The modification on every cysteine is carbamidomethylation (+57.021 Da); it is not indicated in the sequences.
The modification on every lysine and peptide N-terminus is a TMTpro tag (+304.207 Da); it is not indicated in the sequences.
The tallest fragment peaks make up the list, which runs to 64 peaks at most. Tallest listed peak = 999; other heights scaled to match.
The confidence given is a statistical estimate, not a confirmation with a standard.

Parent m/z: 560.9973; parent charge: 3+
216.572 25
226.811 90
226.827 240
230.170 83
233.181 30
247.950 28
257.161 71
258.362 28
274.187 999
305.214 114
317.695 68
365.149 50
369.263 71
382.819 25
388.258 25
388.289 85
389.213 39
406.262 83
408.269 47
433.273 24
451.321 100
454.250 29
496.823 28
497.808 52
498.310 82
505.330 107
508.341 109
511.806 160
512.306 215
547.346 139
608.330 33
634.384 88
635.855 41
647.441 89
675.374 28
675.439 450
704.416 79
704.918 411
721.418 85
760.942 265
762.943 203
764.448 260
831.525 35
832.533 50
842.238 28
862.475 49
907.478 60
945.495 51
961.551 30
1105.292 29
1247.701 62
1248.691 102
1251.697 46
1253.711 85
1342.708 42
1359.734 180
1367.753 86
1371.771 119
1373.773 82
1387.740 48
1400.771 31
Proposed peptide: TVGLVGESGS(-h2o)GK (0.80)
Precursor neutral mass: 1679.970 Da
Peak labels: 305.214 cleaved tag, 317.695 y4^2, 406.262 b1, 451.321 y1, 505.330 b2, 508.341 y2, 634.384 y4, 647.441 a4, 675.439 b4, 721.418 y5, 831.525 b6, 907.478 y7

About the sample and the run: Proteolysis was carried out with trypsin. The instrument was Orbitrap Fusion Lumos.